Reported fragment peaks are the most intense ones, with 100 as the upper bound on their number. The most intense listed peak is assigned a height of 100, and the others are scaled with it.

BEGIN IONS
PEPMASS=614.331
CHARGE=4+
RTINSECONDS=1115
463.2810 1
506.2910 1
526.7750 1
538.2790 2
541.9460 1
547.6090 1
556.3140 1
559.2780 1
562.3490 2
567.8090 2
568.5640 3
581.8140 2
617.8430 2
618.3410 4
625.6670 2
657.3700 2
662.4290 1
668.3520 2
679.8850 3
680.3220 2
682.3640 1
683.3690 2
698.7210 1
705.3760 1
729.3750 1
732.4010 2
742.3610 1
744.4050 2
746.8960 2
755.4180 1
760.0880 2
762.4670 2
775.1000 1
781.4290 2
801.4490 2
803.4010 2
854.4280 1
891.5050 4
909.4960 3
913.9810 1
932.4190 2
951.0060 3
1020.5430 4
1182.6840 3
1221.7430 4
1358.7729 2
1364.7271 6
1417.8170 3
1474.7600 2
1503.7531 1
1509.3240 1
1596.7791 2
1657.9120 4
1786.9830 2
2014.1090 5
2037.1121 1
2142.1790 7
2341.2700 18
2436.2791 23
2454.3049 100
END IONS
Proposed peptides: {"[Acetyl]-AAQKINEGLEHLAKAEKYLKTG": "secure"}
Modified residues: acetylation on the N-terminus
Formula: C109H180N30O34
Calculated mass: 2453.3278 Da
Bonds covered: 13 of 21
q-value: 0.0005
Precursor neutral mass: 2453.295 Da
Residues whose order the peaks leave open: A2-Q3, L12-K14, A15-Y18, L19-K20, T21-G22
Interpreted peaks: 909.4960 [y_8], 1221.7430 [y_11 +LAK], 1358.7729 [y_12 +H], 679.8850 [y_12++], 744.4050 [y_13++ +E], 1657.9120 [y_15 +GL], 1786.9830 [y_16 +E], 951.0060 [y_17++ +N], 2014.1090 [y_18 +I], 2142.1790 [y_19 +K], 2341.2700 [y_21 +AQ], 668.3520 [b_6], 854.4280 [b_8 +EG], 2037.1121 [b_18], 760.0880 [b_20+++ +LK], 891.5050 [y_8-H2O], 1020.5430 [y_9-NH3], 2454.3049 [precursor], 506.2910 [int YLKT]

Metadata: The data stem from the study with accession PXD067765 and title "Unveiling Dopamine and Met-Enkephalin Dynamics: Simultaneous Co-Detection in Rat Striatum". The biological material was derived from Rattus norvegicus. Sample conditions: material: striatal slice releasate; extract: C18 microbead capture. Note that the peptides were measured with no protease digestion. Measured on timsTOF Pro 2.